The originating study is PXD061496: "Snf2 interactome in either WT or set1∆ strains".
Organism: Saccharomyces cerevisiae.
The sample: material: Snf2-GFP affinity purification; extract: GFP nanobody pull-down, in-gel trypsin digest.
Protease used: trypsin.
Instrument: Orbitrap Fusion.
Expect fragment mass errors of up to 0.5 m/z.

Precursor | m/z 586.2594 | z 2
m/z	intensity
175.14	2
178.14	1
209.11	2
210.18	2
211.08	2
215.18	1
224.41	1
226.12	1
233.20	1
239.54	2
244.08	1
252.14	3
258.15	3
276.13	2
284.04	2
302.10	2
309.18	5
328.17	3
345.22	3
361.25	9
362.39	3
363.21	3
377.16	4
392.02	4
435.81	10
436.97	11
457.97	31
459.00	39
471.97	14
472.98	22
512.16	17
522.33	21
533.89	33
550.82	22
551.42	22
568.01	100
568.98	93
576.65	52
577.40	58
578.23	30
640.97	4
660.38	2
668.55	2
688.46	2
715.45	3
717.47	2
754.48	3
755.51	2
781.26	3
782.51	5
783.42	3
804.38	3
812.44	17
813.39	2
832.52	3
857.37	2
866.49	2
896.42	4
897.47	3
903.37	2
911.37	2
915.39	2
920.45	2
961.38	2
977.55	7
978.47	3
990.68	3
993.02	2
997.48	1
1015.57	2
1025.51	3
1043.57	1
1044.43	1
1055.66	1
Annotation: 252.14 = b2; 576.65 = y4; 577.40 = prec-H2O++; 754.48 = a6; 782.51 = b6; 783.42 = b6 iso1; 896.42 = b7; 897.47 = b7 iso1; 920.45 = y7; 977.55 = y8; 978.47 = y8 iso1; 1025.51 = b8
Candidate sequences:
* H[Carbamidomethyl]GQSEWNEK, probability 70%
* [Carbamidomethyl]-HGQSEWNEK, probability 15%
The peaks do not settle the modification site.
Protein: Phosphoglycerate mutase 1 (GPM1, P00950) | Observed mass: 1170.504 Da